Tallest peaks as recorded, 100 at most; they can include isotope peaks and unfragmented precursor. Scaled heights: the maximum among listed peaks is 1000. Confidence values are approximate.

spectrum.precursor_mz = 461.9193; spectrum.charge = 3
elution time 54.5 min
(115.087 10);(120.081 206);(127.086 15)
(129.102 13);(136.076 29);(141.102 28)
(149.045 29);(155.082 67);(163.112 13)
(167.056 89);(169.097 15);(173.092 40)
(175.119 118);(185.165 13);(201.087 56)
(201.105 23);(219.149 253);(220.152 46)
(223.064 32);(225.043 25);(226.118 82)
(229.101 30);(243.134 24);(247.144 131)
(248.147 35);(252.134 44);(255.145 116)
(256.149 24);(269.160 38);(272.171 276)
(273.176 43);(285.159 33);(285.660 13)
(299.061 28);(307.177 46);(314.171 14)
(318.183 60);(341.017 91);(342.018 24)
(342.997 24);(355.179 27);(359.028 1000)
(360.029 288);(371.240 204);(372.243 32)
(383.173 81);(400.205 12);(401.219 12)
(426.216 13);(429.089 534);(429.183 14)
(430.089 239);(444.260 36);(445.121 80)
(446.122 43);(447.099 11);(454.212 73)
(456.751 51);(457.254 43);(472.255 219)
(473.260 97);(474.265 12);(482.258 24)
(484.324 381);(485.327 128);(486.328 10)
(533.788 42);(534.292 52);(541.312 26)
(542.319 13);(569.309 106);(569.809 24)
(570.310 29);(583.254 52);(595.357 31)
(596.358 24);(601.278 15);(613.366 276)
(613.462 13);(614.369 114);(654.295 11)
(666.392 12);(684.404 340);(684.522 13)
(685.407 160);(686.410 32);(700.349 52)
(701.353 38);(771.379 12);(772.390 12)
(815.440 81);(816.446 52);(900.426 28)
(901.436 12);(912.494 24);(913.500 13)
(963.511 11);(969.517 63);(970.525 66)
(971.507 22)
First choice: FVAPGPMAELVPR, secure, 99%
Calculated monoisotopic mass: 1382.7380 Da; Error: -1.4 ppm; Intensity explained: 62%; Bond coverage: 11 of 12; Protein match: Pleckstrin homology domain-containing family G member 5 (PLEKHG5, O94827); Position in protein: 830-842; Taxon: Homo sapiens; Observed mass: 1382.736 Da; Order taken from the database: F1-V2
Peak labels:
  120.081 immonium F
  127.086 PG-CO internal
  141.102 AP-CO internal
  155.082 PG internal
  169.097 AP internal
  173.092 AE-CO internal
  175.119 y(1)+
  201.087 AE internal
  201.105 PM-CO internal
  219.149 a(2)+
  220.152 a(2)+ isotope
  226.118 APG internal
  229.101 PM internal
  243.134 EL internal
  247.144 b(2)+
  248.147 b(2)+ isotope
  252.134 PGP internal
  255.145 y(2)-NH3+
  256.149 y(2)-NH3+ isotope
  272.171 y(2)+
  273.176 y(2)+ isotope
  314.171 AEL internal
  318.183 b(3)+
  371.240 y(3)+
  372.243 y(3)+ isotope
  383.173 PGPM internal
  429.183 PMAE internal
  444.260 a(5)+
  454.212 PGPMA internal
  456.751 y(8)++
  457.254 y(8)++ isotope
  472.255 b(5)+
  473.260 b(5)+ isotope
  474.265 b(5)+ 2nd isotope
  484.324 y(4)+
  485.327 y(4)+ isotope
  486.328 y(4)+ 2nd isotope
  533.788 y(10)++
  534.292 y(10)++ isotope
  541.312 a(6)+
  542.319 a(6)+ isotope
  569.309 b(6)+
  570.310 b(6)+ isotope
  583.254 PGPMAE internal
  595.357 y(5)-H2O+
  596.358 y(5)-H2O+ isotope
  613.366 y(5)+
  614.369 y(5)+ isotope
  666.392 y(6)-H2O+
  684.404 y(6)+
  685.407 y(6)+ isotope
  686.410 y(6)+ 2nd isotope
  700.349 b(7)+
  701.353 b(7)+ isotope
  771.379 b(8)+
  772.390 b(8)+ isotope
  815.440 y(7)+
  816.446 y(7)+ isotope
  900.426 b(9)+
  901.436 b(9)+ isotope
  912.494 y(8)+
  913.500 y(8)+ isotope
  969.517 y(9)+
  970.525 y(9)+ isotope

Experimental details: Source species: Homo sapiens. Fragmentation technique: HCD.